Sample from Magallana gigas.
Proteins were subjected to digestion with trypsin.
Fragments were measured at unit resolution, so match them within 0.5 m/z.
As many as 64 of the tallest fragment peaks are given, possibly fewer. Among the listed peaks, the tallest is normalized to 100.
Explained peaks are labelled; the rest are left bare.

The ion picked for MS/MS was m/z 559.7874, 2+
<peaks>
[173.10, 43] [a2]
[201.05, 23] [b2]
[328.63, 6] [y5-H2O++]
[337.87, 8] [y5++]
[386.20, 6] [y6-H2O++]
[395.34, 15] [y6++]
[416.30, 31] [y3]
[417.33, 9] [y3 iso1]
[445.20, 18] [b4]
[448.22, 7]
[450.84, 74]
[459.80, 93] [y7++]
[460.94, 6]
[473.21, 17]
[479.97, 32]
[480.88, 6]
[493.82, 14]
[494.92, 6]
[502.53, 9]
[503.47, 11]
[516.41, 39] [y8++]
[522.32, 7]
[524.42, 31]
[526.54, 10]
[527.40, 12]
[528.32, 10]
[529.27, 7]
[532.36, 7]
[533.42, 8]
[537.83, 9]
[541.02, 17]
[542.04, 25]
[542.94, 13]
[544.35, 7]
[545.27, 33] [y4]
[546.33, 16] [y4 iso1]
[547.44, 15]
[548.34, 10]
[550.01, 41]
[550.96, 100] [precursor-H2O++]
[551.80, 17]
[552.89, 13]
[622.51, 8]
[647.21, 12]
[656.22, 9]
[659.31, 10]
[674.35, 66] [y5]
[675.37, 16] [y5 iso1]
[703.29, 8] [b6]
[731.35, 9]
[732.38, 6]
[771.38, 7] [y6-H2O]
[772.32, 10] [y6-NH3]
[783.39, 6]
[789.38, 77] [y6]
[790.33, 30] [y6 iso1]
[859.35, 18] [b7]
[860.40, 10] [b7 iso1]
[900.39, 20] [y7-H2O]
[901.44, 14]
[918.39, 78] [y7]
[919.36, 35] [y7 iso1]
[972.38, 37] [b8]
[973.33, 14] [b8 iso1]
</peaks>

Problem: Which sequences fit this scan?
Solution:
#1 SLEDEERIK (prob. 99%)

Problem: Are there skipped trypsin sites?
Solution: The missed-cleavage count is 1, with no cut after R7.